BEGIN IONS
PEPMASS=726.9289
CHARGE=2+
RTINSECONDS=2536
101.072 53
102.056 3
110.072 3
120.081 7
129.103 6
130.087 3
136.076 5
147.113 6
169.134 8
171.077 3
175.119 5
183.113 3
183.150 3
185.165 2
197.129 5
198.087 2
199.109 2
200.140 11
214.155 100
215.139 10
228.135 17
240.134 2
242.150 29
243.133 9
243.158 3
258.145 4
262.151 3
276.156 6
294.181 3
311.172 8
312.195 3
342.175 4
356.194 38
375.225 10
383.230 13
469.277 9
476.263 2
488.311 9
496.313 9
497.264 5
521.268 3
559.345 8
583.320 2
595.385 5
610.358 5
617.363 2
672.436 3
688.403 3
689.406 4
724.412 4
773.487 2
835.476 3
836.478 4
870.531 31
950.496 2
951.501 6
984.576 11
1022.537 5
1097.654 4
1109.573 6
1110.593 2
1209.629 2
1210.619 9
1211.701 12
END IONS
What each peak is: 147.113 -> y1 +K, 276.156 -> y2 +E, 375.225 -> y3 +V, 488.311 -> y4 +I, 559.345 -> y5 +A, 672.436 -> y6 +L, 870.531 -> y8 +PT, 984.576 -> y9 +N, 1097.654 -> y10 +L, 1211.701 -> y11 +N, 242.150 -> b2 +(+57.02)-AL, 356.194 -> b3 +N, 469.277 -> b4 +L, 583.320 -> b5 +N, 129.103 -> y1-H2O, 130.087 -> y1-NH3, 258.145 -> y2-H2O, 101.072 -> a1, 214.155 -> a2, 197.129 -> int. TL-H2O, 199.109 -> int. PT, 200.140 -> int. LN-CO, 215.139 -> int. TL, 228.135 -> int. LN, 294.181 -> int. PTL-H2O, 312.195 -> int. PTL, 383.230 -> int. PTLA, 496.313 -> int. PTLAI, 595.385 -> int. PTLAIV, 102.056 -> Imm-E
Best candidate: (+57.02)-ALNLNPTLAIVEK (75%)

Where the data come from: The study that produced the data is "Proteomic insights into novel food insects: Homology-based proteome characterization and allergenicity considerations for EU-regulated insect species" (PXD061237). Sample conditions: material: dried whole insect powder. Enzyme used for proteolysis: trypsin. Acquired on Q Exactive HF.